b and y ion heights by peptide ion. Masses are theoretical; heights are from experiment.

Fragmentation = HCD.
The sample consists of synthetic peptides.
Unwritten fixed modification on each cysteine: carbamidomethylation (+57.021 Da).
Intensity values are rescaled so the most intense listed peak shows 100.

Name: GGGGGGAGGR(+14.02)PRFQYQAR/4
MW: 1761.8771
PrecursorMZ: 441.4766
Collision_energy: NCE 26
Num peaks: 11
115.05 12 b2
172.07 3 b3
229.09 1 b4
450.58 3 y11³⁺
474.26 4 y12³⁺
493.26 20 y13³⁺
512.27 45 y14³⁺
531.28 63 y15³⁺
533.28 1 y8²⁺
550.29 100 y16³⁺
569.29 4 y17³⁺

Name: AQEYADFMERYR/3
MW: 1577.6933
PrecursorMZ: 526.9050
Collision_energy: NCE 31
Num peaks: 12
175.12 5 y1
200.10 18 b2
247.65 2 y3²⁺
329.15 3 b3
338.18 2 y2
451.22 40 y6²⁺
494.28 3 y3
508.73 11 y7²⁺
544.25 21 y8²⁺
625.78 47 y9²⁺
690.31 100 y10²⁺
754.34 4 y11²⁺

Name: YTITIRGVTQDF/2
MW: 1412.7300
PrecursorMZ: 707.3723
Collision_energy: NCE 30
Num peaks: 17
166.09 58 y1
265.12 94 b2
281.11 50 y2
378.20 4 b3
409.17 9 y3
479.25 13 b4
510.22 16 y4
748.44 26 b6
822.41 37 y7
904.53 62 b8
935.49 30 y8
1005.57 35 b9
1036.54 100 y9
1133.63 46 b10
1149.63 93 y10
1248.66 25 b11
1250.67 19 y11

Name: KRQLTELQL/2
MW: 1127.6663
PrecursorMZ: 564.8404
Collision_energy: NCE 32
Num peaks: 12
132.10 13 y1
260.16 26 y2
285.20 6 b2
378.72 32 b6²⁺
413.26 9 b3
435.26 37 b7²⁺
499.29 60 b8²⁺
526.35 13 b4
627.39 11 b5
756.44 97 b6
869.52 100 b7
997.58 13 b8

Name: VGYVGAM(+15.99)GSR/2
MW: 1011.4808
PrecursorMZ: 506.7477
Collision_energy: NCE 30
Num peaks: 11
157.10 7 b2
319.17 7 y3
320.16 47 b3
347.17 13 y7²⁺
428.70 9 y8²⁺
466.21 6 y4
537.24 11 y5
594.27 100 y6
693.33 43 y7
856.40 6 y8
913.42 28 y9

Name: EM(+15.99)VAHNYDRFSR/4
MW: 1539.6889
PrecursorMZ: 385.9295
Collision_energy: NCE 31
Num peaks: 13
175.12 13 y1
262.15 6 y2
283.16 27 y4²⁺
340.68 13 y5²⁺
365.51 75 y8³⁺
389.19 35 y9³⁺
409.22 11 y3
422.21 46 y6²⁺
471.22 8 y11³⁺
479.23 100 y7²⁺
547.76 47 y8²⁺
565.32 4 y4
583.28 49 y9²⁺

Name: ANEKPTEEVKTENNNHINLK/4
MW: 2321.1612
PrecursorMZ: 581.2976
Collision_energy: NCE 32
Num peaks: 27
147.11 37 y1
186.09 26 b2
244.17 100 y4²⁺
312.70 11 y5²⁺
315.13 16 b3
374.24 16 y3
442.24 11 y11³⁺
475.26 21 y12³⁺
483.76 11 y8²⁺
487.32 16 y4
518.27 5 y13³⁺
563.79 21 b10²⁺
598.80 32 y10²⁺
612.62 11 b16³⁺
624.38 11 y5
627.32 74 y16³⁺
662.85 26 y11²⁺
670.02 26 y17³⁺
688.33 16 b18³⁺
712.39 11 y12²⁺
713.03 11 y18³⁺
726.03 5 b19³⁺
770.37 11 b7
891.95 11 y15²⁺
899.41 16 b8
940.48 37 y16²⁺
998.48 11 b9

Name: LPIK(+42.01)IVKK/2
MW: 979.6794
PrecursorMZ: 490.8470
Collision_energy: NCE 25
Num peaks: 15
147.11 18 y1
211.14 7 b2
275.21 4 y2
324.23 2 b3
374.28 2 y3
385.78 5 y6²⁺
434.30 100 y7²⁺
487.36 1 y4
494.33 4 b4
607.42 5 b5
657.47 8 y5
706.49 10 b6
770.55 14 y6
834.58 8 b7
867.60 10 y7

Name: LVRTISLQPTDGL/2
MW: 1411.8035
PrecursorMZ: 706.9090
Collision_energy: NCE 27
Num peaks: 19
132.10 2 y1
189.12 3 y2
304.15 5 y3
369.26 2 b3
405.20 3 y4
470.31 1 b4
502.25 70 y5
504.81 1 b9²⁺
583.39 7 b5
630.31 4 y6
641.36 3 b12²⁺
670.42 4 b6
783.51 14 b7
830.43 1 y8
911.57 100 b8
1109.67 6 b10
1200.66 1 y11
1224.69 2 b11
1281.72 2 b12

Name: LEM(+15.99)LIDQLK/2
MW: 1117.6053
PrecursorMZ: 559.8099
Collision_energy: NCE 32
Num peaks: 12
147.11 27 y1
243.13 68 b2
260.20 21 y2
388.26 20 y3
390.17 43 b3
438.75 17 y7²⁺
503.28 96 y4
616.37 89 y5
729.45 100 y6
859.42 10 b7
876.49 100 y7
1005.53 26 y8